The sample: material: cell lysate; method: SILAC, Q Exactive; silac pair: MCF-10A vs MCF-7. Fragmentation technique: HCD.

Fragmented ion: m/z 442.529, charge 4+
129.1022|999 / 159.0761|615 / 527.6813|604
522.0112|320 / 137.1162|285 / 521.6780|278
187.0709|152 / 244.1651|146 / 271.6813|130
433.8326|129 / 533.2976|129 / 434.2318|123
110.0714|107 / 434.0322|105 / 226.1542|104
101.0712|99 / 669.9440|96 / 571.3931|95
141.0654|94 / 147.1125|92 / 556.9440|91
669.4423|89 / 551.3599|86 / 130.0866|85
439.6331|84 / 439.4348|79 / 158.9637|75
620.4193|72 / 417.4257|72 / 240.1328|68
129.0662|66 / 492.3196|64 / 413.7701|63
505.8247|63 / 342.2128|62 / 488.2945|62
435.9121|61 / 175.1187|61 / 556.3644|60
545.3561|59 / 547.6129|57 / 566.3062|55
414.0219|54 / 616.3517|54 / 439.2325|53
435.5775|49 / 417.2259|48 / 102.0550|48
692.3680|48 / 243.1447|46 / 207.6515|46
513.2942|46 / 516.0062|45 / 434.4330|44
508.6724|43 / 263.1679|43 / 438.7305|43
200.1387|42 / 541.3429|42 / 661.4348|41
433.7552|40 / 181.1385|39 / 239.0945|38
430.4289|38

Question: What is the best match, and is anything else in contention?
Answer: DAGGKVKKGNLKAKKPK
Confidence: 0.99
Runners-up: none

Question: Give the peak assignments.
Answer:
| m/z | ion |
|---|---|
| 129.1022 | y1-H2O |
| 130.0866 | y1-NH3 |
| 147.1125 | y1 |
| 159.0761 | a2 |
| 187.0709 | b2 |
| 226.1542 | y2-H2O |
| 243.1447 | int. GGK |
| 244.1651 | y2 |
| 342.2128 | int. GGKV |
| 413.7701 | y16++++ |
| 414.0219 | y16++++ M+1 |
| 492.3196 | y9++ |
| 508.6724 | y14+++ |
| 527.6813 | y15+++ |
| 551.3599 | y16+++ |
| 556.3644 | y10++ |
| 571.3931 | y5 |
| 620.4193 | y11++ |
| 661.4348 | y12-NH3++ |
| 669.9440 | y12++ |